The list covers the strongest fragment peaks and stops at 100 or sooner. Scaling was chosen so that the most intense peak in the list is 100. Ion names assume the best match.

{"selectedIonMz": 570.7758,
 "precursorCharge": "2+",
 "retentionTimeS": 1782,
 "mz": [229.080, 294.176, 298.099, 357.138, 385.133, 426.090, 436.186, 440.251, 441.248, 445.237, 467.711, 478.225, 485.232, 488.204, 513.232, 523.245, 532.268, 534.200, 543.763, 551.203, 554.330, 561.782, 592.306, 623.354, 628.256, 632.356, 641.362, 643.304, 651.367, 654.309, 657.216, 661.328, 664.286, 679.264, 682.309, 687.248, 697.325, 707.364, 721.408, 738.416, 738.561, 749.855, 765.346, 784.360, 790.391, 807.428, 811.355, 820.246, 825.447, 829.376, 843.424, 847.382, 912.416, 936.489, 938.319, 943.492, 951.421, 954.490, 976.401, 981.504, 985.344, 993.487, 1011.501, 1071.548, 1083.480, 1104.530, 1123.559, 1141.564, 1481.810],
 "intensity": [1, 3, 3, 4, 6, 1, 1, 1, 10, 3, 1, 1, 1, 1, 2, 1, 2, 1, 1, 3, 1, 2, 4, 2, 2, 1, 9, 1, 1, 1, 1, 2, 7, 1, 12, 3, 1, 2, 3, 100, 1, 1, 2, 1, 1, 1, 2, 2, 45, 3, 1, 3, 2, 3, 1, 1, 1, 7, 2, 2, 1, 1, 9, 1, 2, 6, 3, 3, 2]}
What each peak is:
294.176 → y2 +FK
441.248 → y3 +F
554.330 → y4 +L
641.362 → y5 +S
738.416 → y6 +P
825.447 → y7 +S
954.490 → y8 +E
1011.501 → y9 +G
847.382 → b8
623.354 → y5-H2O
807.428 → y7-H2O
298.099 → b3-H2O
385.133 → b4-H2O
682.309 → b7-H2O
829.376 → b8-H2O
592.306 → int(PSLFF)
Proposed peptide: EGESPSLFFK (almost certain)
Modified residues: none
Calculated monoisotopic mass: 1139.5499 Da
Explained intensity: 69%
Cleavages seen: 8 of 9
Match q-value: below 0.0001
Order taken from the database: F9-K10

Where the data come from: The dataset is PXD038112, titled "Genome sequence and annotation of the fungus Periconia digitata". The sample originates from Periconia digitata. Proteomic data were generated to support genome annotation of the fungus Periconia digitata, grown in several liquid media. Mycelium proteins were extracted sequentially with different buffers and analysed by LC-MS/MS. Conditions of this sample: strain: Y3 (CNCM I-4278); material: mycelium. Digestion enzyme: trypsin. Instrument: timsTOF Pro.